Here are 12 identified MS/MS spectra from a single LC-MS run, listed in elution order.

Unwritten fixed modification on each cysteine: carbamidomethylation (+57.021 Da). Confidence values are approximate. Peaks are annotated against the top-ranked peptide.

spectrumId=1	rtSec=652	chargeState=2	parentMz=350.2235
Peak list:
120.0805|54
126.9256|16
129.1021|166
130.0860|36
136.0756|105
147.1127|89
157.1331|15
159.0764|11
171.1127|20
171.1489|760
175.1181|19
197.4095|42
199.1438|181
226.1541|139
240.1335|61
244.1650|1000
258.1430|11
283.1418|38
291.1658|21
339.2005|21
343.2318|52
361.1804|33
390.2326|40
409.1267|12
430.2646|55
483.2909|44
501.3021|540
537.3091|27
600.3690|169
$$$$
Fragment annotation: y1+ +K (147.1127), y2+ +P (244.1650), y3+ +V (343.2318), y4+ +S (430.2646), y5+ +A (501.3021), y6+ +V (600.3690), b2+ +VV (199.1438), y1-H2O+ (129.1021), y1-NH3+ (130.0860), y2-H2O+ (226.1541), y5-H2O+ (483.2909), b4-H2O+ (339.2005), a2+ (171.1489), int(AS) (159.0764), int(VA) (171.1127), int(VAS-H2O) (240.1335), int(VAS) (258.1430)
Candidate sequences:
1. VVASVPK: near certain

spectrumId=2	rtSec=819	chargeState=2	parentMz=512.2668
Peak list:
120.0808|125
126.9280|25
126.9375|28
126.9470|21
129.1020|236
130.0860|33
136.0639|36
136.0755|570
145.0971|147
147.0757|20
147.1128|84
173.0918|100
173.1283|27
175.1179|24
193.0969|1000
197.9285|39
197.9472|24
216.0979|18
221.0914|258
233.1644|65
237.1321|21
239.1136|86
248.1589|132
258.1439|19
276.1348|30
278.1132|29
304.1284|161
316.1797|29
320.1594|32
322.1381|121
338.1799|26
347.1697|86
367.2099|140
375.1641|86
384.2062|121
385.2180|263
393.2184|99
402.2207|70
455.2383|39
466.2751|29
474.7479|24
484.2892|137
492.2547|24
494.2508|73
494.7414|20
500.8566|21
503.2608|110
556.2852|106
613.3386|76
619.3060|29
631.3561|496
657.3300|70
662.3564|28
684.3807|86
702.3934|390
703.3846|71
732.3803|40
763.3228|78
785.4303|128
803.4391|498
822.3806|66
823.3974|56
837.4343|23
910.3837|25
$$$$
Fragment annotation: y1+ +K (147.1128), y2+ +T (248.1589), y3+ +H (385.2180), y4+ +V (484.2892), y5+ +F (631.3561), y5++ (316.1797), y6+ +A (702.3934), y7+ +T (803.4391), y7++ (402.2207), b2+ +GY (221.0914), b3+ +T (322.1381), y1-H2O+ (129.1020), y1-NH3+ (130.0860), y3-H2O+ (367.2099), y4-H2O+ (466.2751), y5-H2O+ (613.3386), y6-H2O+ (684.3807), y7-H2O+ (785.4303), y7-H2O++ (393.2184), y8-H2O++ (474.7479), b3-H2O+ (304.1284), b4-H2O+ (375.1641), a2+ (193.0969), parent-H2O++ (503.2608), int(TA-CO) (145.0971), int(TA) (173.0918), int(VH) (237.1321), int(HT) (239.1136), int(TAF) (320.1594), int(VHT) (338.1799), int(AFVH) (455.2383), imm. F (120.0808), imm. Y (136.0755)
Candidate sequences:
1. GYTAFVHTK: near certain

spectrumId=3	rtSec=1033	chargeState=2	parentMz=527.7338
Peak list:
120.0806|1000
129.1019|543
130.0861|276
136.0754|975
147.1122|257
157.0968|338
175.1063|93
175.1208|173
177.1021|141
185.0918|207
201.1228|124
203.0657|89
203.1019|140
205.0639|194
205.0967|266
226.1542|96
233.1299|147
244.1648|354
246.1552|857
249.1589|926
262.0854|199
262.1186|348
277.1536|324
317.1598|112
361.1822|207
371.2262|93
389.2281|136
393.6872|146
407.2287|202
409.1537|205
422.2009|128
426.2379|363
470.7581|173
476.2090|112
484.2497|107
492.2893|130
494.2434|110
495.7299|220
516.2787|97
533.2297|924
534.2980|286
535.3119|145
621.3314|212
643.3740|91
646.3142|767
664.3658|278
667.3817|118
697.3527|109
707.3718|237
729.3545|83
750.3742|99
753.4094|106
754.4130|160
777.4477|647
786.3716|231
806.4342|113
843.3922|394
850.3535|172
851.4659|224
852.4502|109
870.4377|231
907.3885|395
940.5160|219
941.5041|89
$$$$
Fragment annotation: y1+ +R (175.1208), y2+ +A (246.1552), y3+ +D (361.1822), y4+ +D (476.2090), y5+ +G (533.2297), y6+ +L (646.3142), y9+ +GGM[+15.9949] (907.3885), b2+ +FG (205.0967), b3+ +G (262.1186), b4+ +M[+15.9949] (409.1537), y7-CH4SO+ (729.3545), y8-CH4SO+ (786.3716), y9-CH4SO+ (843.3922), a2+ (177.1021), int(GGM[+15.9949]) (262.0854), imm. F (120.0806)
Candidate sequences:
1. FGGM[+15.9949]LGDDAR: near certain
Likely interfering peptide: LYLEKYPK (2+), giving y1+ (147.1122), y2+ (244.1648), b2+ (277.1536), y3+ (407.2287), y5+ (664.3658), y6+ (777.4477), y7+ (940.5160)

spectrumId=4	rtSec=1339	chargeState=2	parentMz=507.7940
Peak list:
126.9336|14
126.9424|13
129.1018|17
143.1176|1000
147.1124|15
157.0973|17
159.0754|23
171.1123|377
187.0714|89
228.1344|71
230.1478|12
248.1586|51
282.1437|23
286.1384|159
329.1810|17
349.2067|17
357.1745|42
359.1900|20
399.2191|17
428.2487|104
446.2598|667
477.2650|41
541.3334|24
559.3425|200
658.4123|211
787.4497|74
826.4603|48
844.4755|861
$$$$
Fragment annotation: y1+ +K (147.1124), y2+ +T (248.1586), y3+ +T (349.2067), y4+ +P (446.2598), y5+ +L (559.3425), y6+ +V (658.4123), y7+ +E (787.4497), y8+ +G (844.4755), b2+ +AV (171.1123), b3+ +G (228.1344), b4+ +E (357.1745), y1-H2O+ (129.1018), y2-H2O+ (230.1478), y4-H2O+ (428.2487), y5-H2O+ (541.3334), y8-H2O+ (826.4603), a2+ (143.1176), a4+ (329.1810), int(VG) (157.0973), int(GE-CO) (159.0754), int(GE) (187.0714), int(VGE) (286.1384)
Candidate sequences:
1. AVGEVLPTTK: near certain

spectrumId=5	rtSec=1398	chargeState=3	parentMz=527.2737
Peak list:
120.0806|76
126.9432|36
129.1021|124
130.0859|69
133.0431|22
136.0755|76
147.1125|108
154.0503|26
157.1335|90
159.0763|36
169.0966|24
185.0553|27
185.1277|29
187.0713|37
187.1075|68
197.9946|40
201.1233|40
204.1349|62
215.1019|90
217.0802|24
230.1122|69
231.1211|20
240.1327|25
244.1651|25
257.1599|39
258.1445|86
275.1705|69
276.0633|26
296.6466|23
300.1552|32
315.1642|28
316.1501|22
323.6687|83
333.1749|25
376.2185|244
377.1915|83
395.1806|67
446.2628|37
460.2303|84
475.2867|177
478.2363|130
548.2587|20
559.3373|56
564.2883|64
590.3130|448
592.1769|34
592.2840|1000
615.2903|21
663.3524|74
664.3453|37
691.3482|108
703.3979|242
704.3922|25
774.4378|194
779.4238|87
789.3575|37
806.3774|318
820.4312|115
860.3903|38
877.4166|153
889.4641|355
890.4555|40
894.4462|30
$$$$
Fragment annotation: y1+ +K (147.1125), y2+ +Q (275.1705), y3+ +T (376.2185), y4+ +V (475.2867), y5+ +D (590.3130), y6+ +L (703.3979), y7+ +A (774.4378), y8+ +D (889.4641), b3+ +RGY (377.1915), b4+ +T (478.2363), b5+ +N (592.2840), b5++ (296.6466), b6+ +V (691.3482), b7+ +D (806.3774), b8+ +A (877.4166), y1-H2O+ (129.1021), y1-NH3+ (130.0859), y2-H2O+ (257.1599), y2-NH3+ (258.1445), b4-H2O+ (460.2303), b7-NH3+ (789.3575), b7-NH3++ (395.1806), b8-NH3+ (860.3903), a5+ (564.2883), a6+ (663.3524), int(AL-CO) (157.1335), int(DA-CO) (159.0763), int(AL) (185.1277), int(DA) (187.0713), int(VD-CO) (187.1075), int(VT) (201.1233), int(VD) (215.1019), int(TQ) (230.1122), int(DAL) (300.1552), int(TNV) (315.1642), int(DVT) (316.1501), imm. Y (136.0755)
Candidate sequences:
1. RGYTNVDALDVTQK: near certain

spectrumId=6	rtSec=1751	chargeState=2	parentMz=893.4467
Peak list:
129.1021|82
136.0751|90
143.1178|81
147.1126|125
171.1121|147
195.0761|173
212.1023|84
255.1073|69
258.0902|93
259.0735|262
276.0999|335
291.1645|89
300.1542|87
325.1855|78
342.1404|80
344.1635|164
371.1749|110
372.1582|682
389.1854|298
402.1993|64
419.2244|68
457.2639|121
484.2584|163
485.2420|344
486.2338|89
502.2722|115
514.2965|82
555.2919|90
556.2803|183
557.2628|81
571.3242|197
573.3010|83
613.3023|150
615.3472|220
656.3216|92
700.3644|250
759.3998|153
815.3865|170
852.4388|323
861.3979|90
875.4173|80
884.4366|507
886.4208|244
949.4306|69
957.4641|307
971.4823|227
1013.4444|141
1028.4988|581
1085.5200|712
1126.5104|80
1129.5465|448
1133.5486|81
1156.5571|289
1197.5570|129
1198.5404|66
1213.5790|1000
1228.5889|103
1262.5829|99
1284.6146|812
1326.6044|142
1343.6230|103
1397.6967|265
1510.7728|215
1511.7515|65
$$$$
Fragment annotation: y1+ +K (147.1126), y5+ (514.2965), y6+ +G (571.3242), y7+ +E (700.3644), y8+ +D (815.3865), y9+ +A (886.4208), y10+ +A (957.4641), y11+ +A (1028.4988), y12+ +G (1085.5200), y13+ +A (1156.5571), y14+ +G (1213.5790), y15+ +A (1284.6146), y16+ +L (1397.6967), y17+ +L (1510.7728), b2+ +QM[+15.9949] (276.0999), b3+ +L (389.1854), b4+ +L (502.2722), b5+ +A (573.3010), b11+ (971.4823), y1-H2O+ (129.1021), b2-CH4SO+ (212.1023), b2-H2O+ (258.0902), b2-NH3+ (259.0735), b3-CH4SO+ (325.1855), b3-H2O+ (371.1749), b3-NH3+ (372.1582), b4-H2O+ (484.2584), b4-NH3+ (485.2420), b5-H2O+ (555.2919), b5-NH3+ (556.2803), b6-NH3+ (613.3023), b13-H2O+ (1197.5570), b13-NH3+ (1198.5404), parent-H2O++ (884.4366)
Candidate sequences:
1. QM[+15.9949]LLAGAGAAADEGGPNVK: near certain

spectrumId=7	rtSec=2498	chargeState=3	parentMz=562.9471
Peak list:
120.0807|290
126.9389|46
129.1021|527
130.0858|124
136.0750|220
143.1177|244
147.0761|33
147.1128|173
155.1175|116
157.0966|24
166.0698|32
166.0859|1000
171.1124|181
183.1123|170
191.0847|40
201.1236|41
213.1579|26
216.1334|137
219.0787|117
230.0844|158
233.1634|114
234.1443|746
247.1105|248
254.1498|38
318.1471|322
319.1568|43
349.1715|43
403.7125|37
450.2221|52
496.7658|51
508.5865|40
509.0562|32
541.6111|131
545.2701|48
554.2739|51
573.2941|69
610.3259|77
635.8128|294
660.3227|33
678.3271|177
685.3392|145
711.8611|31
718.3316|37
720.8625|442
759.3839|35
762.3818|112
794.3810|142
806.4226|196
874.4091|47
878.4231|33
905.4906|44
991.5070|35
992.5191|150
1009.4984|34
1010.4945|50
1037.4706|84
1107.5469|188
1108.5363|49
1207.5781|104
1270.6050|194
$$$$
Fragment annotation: y1+ +K (147.1128), y2+ +S (234.1443), y3+ +D (349.1715), y4+ +T (450.2221), y6+ +DI (678.3271), y7+ +K (806.4226), y7++ (403.7125), y8+ +V (905.4906), y9+ +S (992.5191), y9++ (496.7658), y10+ +D (1107.5469), y10++ (554.2739), y11+ +Y (1270.6050), y11++ (635.8128), y12++ +V (685.3392), y13++ +A (720.8625), y14++ +M[+15.9949] (794.3810), b2+ +VM[+15.9949] (247.1105), b3+ +A (318.1471), b9+ (1009.4984), y1-H2O+ (129.1021), y1-NH3+ (130.0858), y2-H2O+ (216.1334), y3-H2O++ (166.0859), y6-H2O+ (660.3227), y10-H2O++ (545.2701), y13-H2O++ (711.8611), y14-CH4SO++ (762.3818), b2-CH4SO+ (183.1123), b3-CH4SO+ (254.1498), b13-H2O++ (718.3316), parent-CH4SO+++ (541.6111), int(AV-CO) (143.1177), int(AV) (171.1124), int(M[+15.9949]A-CO) (191.0847), int(M[+15.9949]A) (219.0787), imm. Y (136.0750)
Candidate sequences:
1. VM[+15.9949]AVYDSVKDITDSK: near certain

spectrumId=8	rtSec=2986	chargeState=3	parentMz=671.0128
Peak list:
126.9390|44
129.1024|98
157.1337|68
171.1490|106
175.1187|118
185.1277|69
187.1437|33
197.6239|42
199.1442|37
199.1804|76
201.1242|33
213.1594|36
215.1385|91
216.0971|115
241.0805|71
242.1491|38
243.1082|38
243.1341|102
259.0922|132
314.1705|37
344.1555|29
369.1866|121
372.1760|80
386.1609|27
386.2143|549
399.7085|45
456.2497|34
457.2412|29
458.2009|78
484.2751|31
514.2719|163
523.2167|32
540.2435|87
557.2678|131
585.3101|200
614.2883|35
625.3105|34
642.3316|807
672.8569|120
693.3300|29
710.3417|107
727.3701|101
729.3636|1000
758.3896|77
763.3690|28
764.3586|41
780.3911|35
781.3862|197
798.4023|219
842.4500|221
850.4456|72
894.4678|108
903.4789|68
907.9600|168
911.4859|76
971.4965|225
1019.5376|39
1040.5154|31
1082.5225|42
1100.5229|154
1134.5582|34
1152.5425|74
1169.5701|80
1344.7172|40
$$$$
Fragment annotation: y1+ +R (175.1187), y3+ +PN (386.2143), y4+ +Q (514.2719), y5+ +A (585.3101), y6+ +G (642.3316), y7+ +S (729.3636), y8+ +L (842.4500), y9+ +E (971.4965), y10+ +E (1100.5229), b2+ +TN (216.0971), b3+ +Q (344.1555), b4+ +N (458.2009), b5+ +V (557.2678), b6+ +G (614.2883), b7+ +L (727.3701), b8+ +A (798.4023), b9+ +I (911.4859), b11+ +EE (1169.5701), y3-NH3+ (369.1866), y6-NH3+ (625.3105), y10-H2O+ (1082.5225), b5-NH3+ (540.2435), b7-NH3+ (710.3417), b8-H2O+ (780.3911), b8-NH3+ (781.3862), b9-NH3+ (894.4678), b11-NH3+ (1152.5425), int(LA-CO) (157.1337), int(LA) (185.1277), int(LS) (201.1242), int(IE-CO) (215.1385), int(EE-H2O) (241.0805), int(GLA) (242.1491), int(NQ) (243.1082), int(IE) (243.1341), int(EE) (259.0922), int(AIE) (314.1705), int(IEE) (372.1760)
Candidate sequences:
1. TNQNVGLAIEELSGAQPNR: near certain

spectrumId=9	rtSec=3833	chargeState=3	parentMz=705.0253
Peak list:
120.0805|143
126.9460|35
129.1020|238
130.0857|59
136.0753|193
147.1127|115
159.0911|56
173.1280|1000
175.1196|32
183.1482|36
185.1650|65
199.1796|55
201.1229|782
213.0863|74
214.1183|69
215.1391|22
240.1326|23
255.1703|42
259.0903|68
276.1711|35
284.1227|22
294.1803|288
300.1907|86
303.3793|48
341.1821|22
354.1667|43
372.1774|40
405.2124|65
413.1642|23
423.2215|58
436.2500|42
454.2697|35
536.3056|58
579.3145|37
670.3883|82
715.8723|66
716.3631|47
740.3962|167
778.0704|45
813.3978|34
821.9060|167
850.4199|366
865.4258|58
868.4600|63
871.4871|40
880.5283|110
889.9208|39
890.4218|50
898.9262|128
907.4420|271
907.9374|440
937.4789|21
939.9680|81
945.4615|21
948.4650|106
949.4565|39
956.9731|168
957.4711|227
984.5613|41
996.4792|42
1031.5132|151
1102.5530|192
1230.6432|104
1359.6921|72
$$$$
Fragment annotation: y1+ +K (147.1127), y2+ +F (294.1803), y3+ +E (423.2215), y4+ +L (536.3056), y6+ +GF (740.3962), y7+ +Q (868.4600), y8+ +Y (1031.5132), y9+ +A (1102.5530), y10+ +K (1230.6432), y11+ +E (1359.6921), y12++ +A (715.8723), y14++ +PD (821.9060), y15++ +G (850.4199), y16++ +N (907.4420), y17++ +V (956.9731), b2+ +SL (201.1229), b3+ +V (300.1907), y1-H2O+ (129.1020), y1-NH3+ (130.0857), y2-H2O+ (276.1711), y3-H2O+ (405.2124), y14-NH3++ (813.3978), y16-NH3++ (898.9262), y17-NH3++ (948.4650), a2+ (173.1280), int(PD) (213.0863), int(VN) (214.1183), int(PDA) (284.1227), int(PDAE) (413.1642), imm. F (120.0805), imm. Y (136.0753), y16++ M+1 (907.9374), y17++ M+1 (957.4711)
Candidate sequences:
1. SLVNGPDAEKAYQGFLEFK: near certain

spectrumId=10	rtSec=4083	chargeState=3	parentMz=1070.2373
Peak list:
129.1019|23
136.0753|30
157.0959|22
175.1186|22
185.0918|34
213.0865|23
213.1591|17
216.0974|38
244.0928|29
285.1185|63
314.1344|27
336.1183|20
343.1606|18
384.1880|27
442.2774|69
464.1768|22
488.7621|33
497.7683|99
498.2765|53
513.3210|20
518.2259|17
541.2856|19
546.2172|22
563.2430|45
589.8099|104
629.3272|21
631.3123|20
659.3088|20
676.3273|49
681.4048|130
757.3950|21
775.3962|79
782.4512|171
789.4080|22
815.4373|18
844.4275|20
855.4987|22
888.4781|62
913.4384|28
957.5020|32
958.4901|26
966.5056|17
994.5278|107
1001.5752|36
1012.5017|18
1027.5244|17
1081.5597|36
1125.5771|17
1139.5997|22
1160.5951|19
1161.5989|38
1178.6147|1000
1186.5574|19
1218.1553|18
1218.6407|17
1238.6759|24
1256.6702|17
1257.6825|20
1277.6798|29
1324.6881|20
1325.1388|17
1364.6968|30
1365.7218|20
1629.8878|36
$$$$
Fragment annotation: y1+ +R (175.1186), y4+ +PVA (442.2774), y7+ +PAA (681.4048), y8+ +T (782.4512), y10+ +PD (994.5278), y10++ (497.7683), y11+ +S (1081.5597), y11++ (541.2856), y12+ +P (1178.6147), y12++ (589.8099), y13+ +V (1277.6798), b3+ +GYD (336.1183), b4+ +Q (464.1768), b5+ +V (563.2430), b6+ +L (676.3273), b7+ +V (775.3962), b8+ +L (888.4781), b9+ +L (1001.5752), b15+ (1629.8878), b15++ (815.4373), b18++ +SQS (966.5056), y10-H2O++ (488.7621), y12-H2O+ (1160.5951), y12-NH3+ (1161.5989), b5-NH3+ (546.2172), b6-NH3+ (659.3088), b7-H2O+ (757.3950), b18-H2O++ (957.5020), int(PS-CO) (157.0959), int(PS) (185.0918), int(PD) (213.0865), int(VL) (213.1591), int(SQ) (216.0974), int(DQ) (244.0928), int(PDT) (314.1344), int(DQV) (343.1606), imm. Y (136.0753)
Candidate sequences:
1. GYDQVLVLLTDGKQVSQSVPSPDTPAAPVAR: near certain

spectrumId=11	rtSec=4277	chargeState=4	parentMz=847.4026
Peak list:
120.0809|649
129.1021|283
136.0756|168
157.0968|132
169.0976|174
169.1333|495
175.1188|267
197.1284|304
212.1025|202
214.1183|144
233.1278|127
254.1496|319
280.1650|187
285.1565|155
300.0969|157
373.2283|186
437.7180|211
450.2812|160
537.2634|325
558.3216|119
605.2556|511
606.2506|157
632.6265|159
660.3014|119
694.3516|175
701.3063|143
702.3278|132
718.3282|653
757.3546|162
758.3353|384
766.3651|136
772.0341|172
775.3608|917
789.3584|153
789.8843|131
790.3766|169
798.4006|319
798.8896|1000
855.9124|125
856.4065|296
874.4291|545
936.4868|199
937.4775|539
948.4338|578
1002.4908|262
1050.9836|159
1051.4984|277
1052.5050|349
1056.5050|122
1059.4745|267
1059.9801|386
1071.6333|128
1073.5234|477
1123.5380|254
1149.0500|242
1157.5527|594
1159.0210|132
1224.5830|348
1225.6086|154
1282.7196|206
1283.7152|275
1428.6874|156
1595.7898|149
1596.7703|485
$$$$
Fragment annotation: y1+ +R (175.1188), y3+ +FK (450.2812), y5+ +ED (694.3516), y8+ +GSV (937.4775), y9+ +D (1052.5050), y10+ +A (1123.5380), y11+ +T (1224.5830), y13+ +GF (1428.6874), y15+ +PA (1596.7703), y15++ (798.8896), y16++ +D (856.4065), y19++ +GFW (1051.4984), y22+++ +APV (790.3766), y15-H2O++ (789.8843), int(PVG) (254.1496), int(PVGFWD) (702.3278), imm. F (120.0809)
Candidate sequences:
1. AFENELSVQAPVGFWDPAGFTADGSVEDFKR: very likely

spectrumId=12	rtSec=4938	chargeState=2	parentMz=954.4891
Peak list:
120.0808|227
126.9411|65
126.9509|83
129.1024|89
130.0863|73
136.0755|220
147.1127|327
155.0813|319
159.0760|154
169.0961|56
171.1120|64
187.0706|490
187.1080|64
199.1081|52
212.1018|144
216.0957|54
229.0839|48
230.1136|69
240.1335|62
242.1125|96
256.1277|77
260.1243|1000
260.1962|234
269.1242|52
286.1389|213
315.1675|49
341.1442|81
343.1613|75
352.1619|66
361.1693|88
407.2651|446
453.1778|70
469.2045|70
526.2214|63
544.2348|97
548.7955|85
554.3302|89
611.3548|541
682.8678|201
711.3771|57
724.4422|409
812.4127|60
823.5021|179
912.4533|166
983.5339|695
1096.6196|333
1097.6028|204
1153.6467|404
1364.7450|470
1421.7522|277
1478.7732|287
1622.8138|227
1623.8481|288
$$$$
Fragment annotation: y1+ +K (147.1127), y2+ +L (260.1962), y3+ +F (407.2651), y4+ +F (554.3302), y5+ +G (611.3548), y6+ +L (724.4422), y7+ +V (823.5021), y8+ +C (983.5339), y9+ +L (1096.6196), y10+ +G (1153.6467), y12+ +PN (1364.7450), y12++ (682.8678), y13+ +G (1421.7522), y13++ (711.3771), y14+ +G (1478.7732), y16+ +GS (1622.8138), b2+ +DA (187.0706), b3+ +V (286.1389), b4+ +G (343.1613), b7+ +SGG (544.2348), y1-H2O+ (129.1024), y1-NH3+ (130.0863), b6-H2O+ (469.2045), b7-H2O+ (526.2214), a2+ (159.0760), a4+ (315.1675), int(GP) (155.0813), int(AV) (171.1120), int(PN) (212.1018), int(GPN) (269.1242), int(GFF) (352.1619), imm. F (120.0808)
Candidate sequences:
1. DAVGSGGPNGLCVLGFFLK: near certain

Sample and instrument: Proteolytic enzyme: trypsin. Frag. method: HCD.